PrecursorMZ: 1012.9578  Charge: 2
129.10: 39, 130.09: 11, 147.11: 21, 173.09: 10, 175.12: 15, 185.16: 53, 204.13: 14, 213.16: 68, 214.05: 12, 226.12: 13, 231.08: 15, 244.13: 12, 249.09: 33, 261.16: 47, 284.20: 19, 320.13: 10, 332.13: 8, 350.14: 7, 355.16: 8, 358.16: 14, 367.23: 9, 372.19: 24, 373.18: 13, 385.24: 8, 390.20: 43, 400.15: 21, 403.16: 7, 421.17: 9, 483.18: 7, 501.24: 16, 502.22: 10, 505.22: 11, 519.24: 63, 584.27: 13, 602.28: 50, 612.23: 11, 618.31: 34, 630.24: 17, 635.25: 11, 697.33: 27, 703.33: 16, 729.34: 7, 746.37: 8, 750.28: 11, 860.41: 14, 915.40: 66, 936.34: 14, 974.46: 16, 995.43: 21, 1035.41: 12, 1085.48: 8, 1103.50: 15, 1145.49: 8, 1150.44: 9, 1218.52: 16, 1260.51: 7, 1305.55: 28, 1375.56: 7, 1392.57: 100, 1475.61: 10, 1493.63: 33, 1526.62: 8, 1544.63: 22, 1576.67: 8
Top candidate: VLATM(ox)TSSDENNQVEENK (99%)
Mods: oxidation on M5; Molecular formula: C80H133N23O36S; Error: +0.3 ppm; Explained intensity: 55%; Cleavages seen: 15 of 17; Precursor neutral mass: 2023.901 Da
Assignments: y1 147.11; y2 261.16; y3 390.20; y4 519.24; y5 618.31; y6 746.37; y7 860.41; y8 974.46; y9 1103.50; y10 1218.52; y11 1305.55; y13 1493.63; b2 213.16; b3 284.20; b4 385.24; y1-H2O 129.10; y1-NH3 130.09; y2-NH3 244.13; y3-H2O 372.19; y6-NH3 729.34; y9-H2O 1085.48; y12-NH3 1375.56; y13-H2O 1475.61; y14-CH4SO 1576.67; b4-H2O 367.23; a2 185.16; int. AT 173.09; int. TM(ox)-H2O 231.08; int. TM(ox) 249.09; int. ATM(ox) 320.13; int. TM(ox)T-H2O 332.13; int. TM(ox)T 350.14; int. VEE 358.16

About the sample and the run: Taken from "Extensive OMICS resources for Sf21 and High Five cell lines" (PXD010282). Species listed for the study: Spodoptera frugiperda and Trichoplusia ni. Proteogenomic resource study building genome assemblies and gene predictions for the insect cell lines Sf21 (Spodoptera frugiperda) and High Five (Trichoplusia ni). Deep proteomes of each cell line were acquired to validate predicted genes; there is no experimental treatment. Sample details: strain: Sf21; material: cells; extract: tryptic peptides, high pH reversed-phase prefractionated; method: MaxQuant Andromeda peak list, HCD FTMS. The digestion used trypsin. The peak lists were processed by MaxQuant, which moves fragments of known charge to their 1+ m/z.